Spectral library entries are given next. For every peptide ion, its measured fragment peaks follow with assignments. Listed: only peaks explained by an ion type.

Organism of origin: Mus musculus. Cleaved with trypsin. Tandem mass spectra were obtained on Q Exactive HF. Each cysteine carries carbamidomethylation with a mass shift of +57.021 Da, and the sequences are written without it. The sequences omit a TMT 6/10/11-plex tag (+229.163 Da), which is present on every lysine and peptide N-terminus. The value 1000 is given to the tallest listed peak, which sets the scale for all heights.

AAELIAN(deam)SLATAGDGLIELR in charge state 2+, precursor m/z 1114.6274
102.055 18 = immonium E | 112.087 32 = immonium R-NH3 | 155.082 27 = internal AT-H2O | 158.093 155 = y1-NH3 | 173.092 20 = internal AT | 175.119 423 = y1
201.087 62 = internal AE | 201.124 22 = internal SL | 215.139 54 = internal EL-CO | 230.170 722 = intact tag | 243.134 82 = internal EL | 271.177 71 = y2-NH3
273.212 208 = a1 | 284.198 25 = internal GLI | 288.203 386 = y2 | 300.156 19 = internal IAN(deam) | 301.117 16 = internal AGDG | 301.208 375 = b1
314.172 27 = internal AEL | 344.250 120 = a2 | 372.244 303 = b2 | 400.222 18 = y3-NH3 | 413.240 28 = internal LIAN(deam) | 473.293 205 = a3
501.287 1000 = b3 | 530.333 18 = y4 | 586.377 135 = a4 | 614.372 696 = b4 | 699.461 55 = a5 | 700.436 871 = y6
727.457 331 = b5 | 798.499 102 = b6 | 815.456 17 = y7 | 855.452 19 = y8-NH3 | 872.482 54 = y8 | 913.520 221 = b7
943.526 55 = y9 | 982.542 75 = b8-H2O | 1000.551 105 = b8 | 1044.568 34 = y10 | 1095.627 24 = b9-H2O | 1097.599 17 = y11-H2O
1184.670 33 = b10 | 1315.721 222 = y13 | 1430.744 33 = y14 | 1501.793 115 = y15
Confidence: almost certain, 99%

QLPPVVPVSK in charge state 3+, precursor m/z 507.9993
169.134 306 = internal PV-CO | 197.129 73 = internal PV | 211.145 11 = internal LP | 230.170 413 = intact tag | 294.181 33 = internal PPV | 330.217 21 = y4²⁺
330.236 96 = a1 | 358.229 574 = b1 | 376.276 168 = y1 | 393.250 20 = internal PPVV | 443.319 116 = a2 | 445.298 11 = y2-H2O
463.308 609 = y2 | 471.313 1000 = b2 | 544.368 11 = y3-H2O | 562.377 223 = y3 | 568.367 88 = b3 | 659.430 324 = y4
736.493 87 = a5 | 764.488 129 = b5 | 863.558 24 = b6
Confidence: almost certain, 99%

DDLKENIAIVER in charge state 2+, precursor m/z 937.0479
112.088 82 = immonium R-NH3 | 158.093 109 = y1-NH3 | 175.119 861 = y1 | 229.118 45 = internal DL | 230.171 1000 = intact tag | 287.136 62 = y2-NH3
299.172 47 = internal NIA | 304.162 93 = y2 | 345.198 246 = b1 | 386.204 57 = y3-NH3 | 403.230 116 = y3 | 460.225 565 = b2
516.314 100 = y4 | 573.313 86 = b3 | 587.328 382 = b6²⁺ | 643.873 351 = b7²⁺ | 670.883 62 = b8-NH3²⁺ | 679.391 648 = b8²⁺
700.438 77 = y6 | 707.437 291 = y10²⁺ | 707.938 294 = y10²⁺ isotope | 714.438 65 = internal LKEN | 735.934 215 = b9²⁺ | 756.436 39 = y11-NH3²⁺
764.950 161 = y11²⁺ | 765.451 193 = y11²⁺ isotope | 785.474 74 = b10²⁺ | 797.452 59 = y7-NH3 | 814.480 244 = y7 | 849.986 53 = b11²⁺
902.574 45 = a4 | 928.540 87 = p-NH3²⁺ | 930.570 78 = b4 | 943.524 131 = y8 | 1059.613 85 = b5 | 1173.656 161 = b6
1258.747 129 = a7 | 1286.743 93 = b7 | 1300.780 68 = y9 | 1357.775 112 = b8 | 1413.865 168 = y10 | 1470.857 42 = b9
1528.890 89 = y11
Confidence: almost certain, 99%